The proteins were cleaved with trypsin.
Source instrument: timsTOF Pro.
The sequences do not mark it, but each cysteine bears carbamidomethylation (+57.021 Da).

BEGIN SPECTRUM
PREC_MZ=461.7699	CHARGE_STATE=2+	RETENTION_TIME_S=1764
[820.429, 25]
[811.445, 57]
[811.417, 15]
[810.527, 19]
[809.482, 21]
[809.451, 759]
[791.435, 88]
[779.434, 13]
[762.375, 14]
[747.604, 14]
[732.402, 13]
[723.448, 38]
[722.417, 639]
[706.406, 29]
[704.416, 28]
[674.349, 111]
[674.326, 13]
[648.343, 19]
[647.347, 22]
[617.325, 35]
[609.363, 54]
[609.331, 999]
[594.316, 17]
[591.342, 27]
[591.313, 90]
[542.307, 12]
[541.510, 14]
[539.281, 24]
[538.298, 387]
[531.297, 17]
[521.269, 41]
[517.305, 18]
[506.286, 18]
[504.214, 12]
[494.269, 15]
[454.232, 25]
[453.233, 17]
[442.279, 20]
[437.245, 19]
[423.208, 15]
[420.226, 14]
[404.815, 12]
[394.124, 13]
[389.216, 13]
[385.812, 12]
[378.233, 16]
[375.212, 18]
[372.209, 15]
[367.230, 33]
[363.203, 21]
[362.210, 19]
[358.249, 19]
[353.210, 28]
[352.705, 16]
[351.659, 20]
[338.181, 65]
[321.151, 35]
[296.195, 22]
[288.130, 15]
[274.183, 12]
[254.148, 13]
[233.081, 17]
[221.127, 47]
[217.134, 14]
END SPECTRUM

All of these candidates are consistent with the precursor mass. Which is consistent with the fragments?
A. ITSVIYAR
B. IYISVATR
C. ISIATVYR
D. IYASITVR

ISIATVYR, labeled C. Matched ions (b and y): 1 for A, 1 for B, 6 for C and 2 for D.

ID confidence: 0.99
Interpreted peaks: 338.18 = y2 | 437.25 = y3 | 538.30 = y4 | 609.33 = y5 | 722.42 = y6 | 809.45 = y7 | 321.15 = y2-NH3 | 420.23 = y3-NH3 | 521.27 = y4-NH3 | 591.31 = y5-H2O | 704.42 = y6-H2O | 352.71 = y6-H2O^2+ | 791.44 = y7-H2O | 296.20 = b3-H2O | 367.23 = b4-H2O